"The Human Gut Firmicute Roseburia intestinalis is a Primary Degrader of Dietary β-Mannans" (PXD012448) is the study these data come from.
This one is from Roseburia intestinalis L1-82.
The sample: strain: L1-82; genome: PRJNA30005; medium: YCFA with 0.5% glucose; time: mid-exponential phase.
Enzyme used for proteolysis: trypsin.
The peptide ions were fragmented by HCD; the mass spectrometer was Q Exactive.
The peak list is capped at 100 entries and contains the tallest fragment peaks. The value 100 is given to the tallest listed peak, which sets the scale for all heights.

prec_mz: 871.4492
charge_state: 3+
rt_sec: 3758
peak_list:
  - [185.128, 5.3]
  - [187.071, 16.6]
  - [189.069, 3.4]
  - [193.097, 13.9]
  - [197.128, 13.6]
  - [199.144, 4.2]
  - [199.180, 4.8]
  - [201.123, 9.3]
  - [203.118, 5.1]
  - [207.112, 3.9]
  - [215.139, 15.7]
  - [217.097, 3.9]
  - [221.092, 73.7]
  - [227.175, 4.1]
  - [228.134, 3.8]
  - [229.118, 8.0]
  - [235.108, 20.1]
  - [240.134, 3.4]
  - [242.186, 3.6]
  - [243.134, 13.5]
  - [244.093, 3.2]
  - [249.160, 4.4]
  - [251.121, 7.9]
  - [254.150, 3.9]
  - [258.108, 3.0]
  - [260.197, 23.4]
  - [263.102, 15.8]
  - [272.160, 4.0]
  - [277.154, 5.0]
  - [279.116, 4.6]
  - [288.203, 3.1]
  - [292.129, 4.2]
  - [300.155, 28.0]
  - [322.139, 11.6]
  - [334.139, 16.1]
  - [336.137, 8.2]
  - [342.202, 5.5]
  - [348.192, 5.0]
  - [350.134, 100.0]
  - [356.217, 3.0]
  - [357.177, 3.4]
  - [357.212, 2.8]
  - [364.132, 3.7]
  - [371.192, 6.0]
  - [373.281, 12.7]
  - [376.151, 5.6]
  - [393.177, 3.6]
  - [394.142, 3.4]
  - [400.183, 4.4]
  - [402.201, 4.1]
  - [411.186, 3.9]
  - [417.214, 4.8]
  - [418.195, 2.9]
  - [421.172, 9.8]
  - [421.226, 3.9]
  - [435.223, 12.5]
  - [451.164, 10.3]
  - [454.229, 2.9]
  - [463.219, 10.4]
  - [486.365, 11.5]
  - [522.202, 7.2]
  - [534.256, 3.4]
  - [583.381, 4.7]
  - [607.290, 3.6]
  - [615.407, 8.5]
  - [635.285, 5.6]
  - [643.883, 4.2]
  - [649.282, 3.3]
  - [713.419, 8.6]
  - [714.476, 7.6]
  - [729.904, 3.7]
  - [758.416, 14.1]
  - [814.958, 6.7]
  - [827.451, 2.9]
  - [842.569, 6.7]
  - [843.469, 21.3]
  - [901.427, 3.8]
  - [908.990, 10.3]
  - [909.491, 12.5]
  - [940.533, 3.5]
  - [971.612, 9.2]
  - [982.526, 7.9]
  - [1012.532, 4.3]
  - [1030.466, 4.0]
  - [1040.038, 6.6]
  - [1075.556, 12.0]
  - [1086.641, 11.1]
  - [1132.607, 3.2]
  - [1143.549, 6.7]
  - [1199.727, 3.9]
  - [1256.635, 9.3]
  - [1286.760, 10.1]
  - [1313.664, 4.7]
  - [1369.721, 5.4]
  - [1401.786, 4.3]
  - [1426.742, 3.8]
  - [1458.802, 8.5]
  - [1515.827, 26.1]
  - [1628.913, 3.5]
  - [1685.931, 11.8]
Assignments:
* 260.197 = y2
* 373.281 = y3
* 486.365 = y4
* 615.407 = y5
* 714.476 = y6
* 842.569 = y7
* 971.612 = y8
* 1086.641 = y9
* 1199.727 = y10
* 1286.760 = y11
* 643.883 = y11²⁺
* 1401.786 = y12
* 1458.802 = y13
* 729.904 = y13²⁺
* 1515.827 = y14
* 758.416 = y14²⁺
* 1628.913 = y15
* 814.958 = y15²⁺
* 1685.931 = y16
* 843.469 = y16²⁺
* 908.990 = y17²⁺
* 982.526 = y18²⁺
* 1040.038 = y19²⁺
* 1075.556 = y20²⁺
* 221.092 = b2
* 350.134 = b3
* 463.219 = b4
* 534.256 = b5
* 649.282 = b6
* 242.186 = y2-H2O
* 193.097 = a2
* 322.139 = a3
* 435.223 = a4
* 185.128 = internal IA
* 187.071 = internal GE
* 189.069 = internal MG
* 199.180 = internal LL-CO
* 201.123 = internal SL
* 215.139 = internal EI-CO
* 227.175 = internal LL
* 228.134 = internal GLG
* 229.118 = internal LD
* 235.108 = internal DF-CO
* 243.134 = internal EI
* 251.121 = internal FM-CO
* 263.102 = internal DF
* 279.116 = internal FM
* 300.155 = internal GEI
* 334.139 = internal ADF
* 336.137 = internal FMG
* 342.202 = internal VEL
* 356.217 = internal ELL
* 357.212 = internal EKV
* 371.192 = internal GEIA
* 394.142 = internal DFM
* 451.164 = internal DFMG
* 909.491 = y17²⁺+i
Sequences that fit: {"YGEIADFMGLGGDSLDEKVELLIK": 0.99}
PTMs: none; Chemical formula: C117H186N26O39S; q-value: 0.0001; Source protein: Alcohol dehydrogenase, iron-dependent (adhE, C7GES6); Taxon: Roseburia intestinalis